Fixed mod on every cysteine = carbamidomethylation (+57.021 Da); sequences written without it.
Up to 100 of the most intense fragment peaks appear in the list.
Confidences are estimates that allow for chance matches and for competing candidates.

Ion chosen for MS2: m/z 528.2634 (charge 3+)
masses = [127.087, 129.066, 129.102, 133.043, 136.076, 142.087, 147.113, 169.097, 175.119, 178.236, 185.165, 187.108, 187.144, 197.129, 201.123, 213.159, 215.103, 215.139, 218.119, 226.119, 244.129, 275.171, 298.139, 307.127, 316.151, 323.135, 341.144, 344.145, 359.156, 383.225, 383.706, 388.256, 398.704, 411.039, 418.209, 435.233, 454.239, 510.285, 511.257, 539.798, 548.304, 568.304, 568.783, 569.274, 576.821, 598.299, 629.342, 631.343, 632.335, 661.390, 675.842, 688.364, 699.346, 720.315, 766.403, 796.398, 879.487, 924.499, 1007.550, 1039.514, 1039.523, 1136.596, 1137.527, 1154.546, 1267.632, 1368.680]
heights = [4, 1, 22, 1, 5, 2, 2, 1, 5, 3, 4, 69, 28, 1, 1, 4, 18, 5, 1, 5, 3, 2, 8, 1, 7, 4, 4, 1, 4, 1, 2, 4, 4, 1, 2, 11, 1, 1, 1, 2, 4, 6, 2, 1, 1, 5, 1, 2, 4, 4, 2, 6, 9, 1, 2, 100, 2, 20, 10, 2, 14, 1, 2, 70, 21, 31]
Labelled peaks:
* 175.119 = y1 +R
* 435.233 = y3 +PY
* 218.119 = y3 2+
* 598.299 = y4 +Y
* 699.346 = y5 +T
* 796.398 = y6 +P
* 398.704 = y6 2+
* 924.499 = y7 +K
* 1039.523 = y8 +D
* 1154.546 = y9 +N(deam)
* 1267.632 = y10 +I
* 1368.680 = y11 +T
* 215.103 = b2 +DV
* 316.151 = b3 +T
* 418.209 = y3-NH3
* 454.239 = y7-NH3 2+
* 511.257 = y8-H2O 2+
* 1137.527 = y9-NH3
* 675.842 = y11-H2O 2+
* 298.139 = b3-H2O
* 187.108 = a2
* 187.144 = internal-TI-CO
* 197.129 = internal-TI-H2O
* 201.123 = internal-VT
* 215.139 = internal-TI
* 244.129 = internal-DK
* 344.145 = internal-IN(deam)D
* 359.156 = internal-N(deam)DK
* 136.076 = imm. Y
Top hit: DVTIN(deam)DKPTYPYR (prob. 0.99)
Elemental formula: C71H107N17O24; Calculated mass: 1581.7675 Da; Error: +0.6 ppm; Explained intensity: 79%; Cleavages seen: 10 of 12; Residues the ladder does not order: D1-V2, P11-Y12

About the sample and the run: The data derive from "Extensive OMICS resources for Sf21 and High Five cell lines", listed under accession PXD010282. Species in the dataset: Spodoptera frugiperda and Trichoplusia ni. The peptides come from proteins digested with trypsin. These are deconvoluted peaks, so an ion of higher charge, the precursor included, can appear at its 1+ m/z.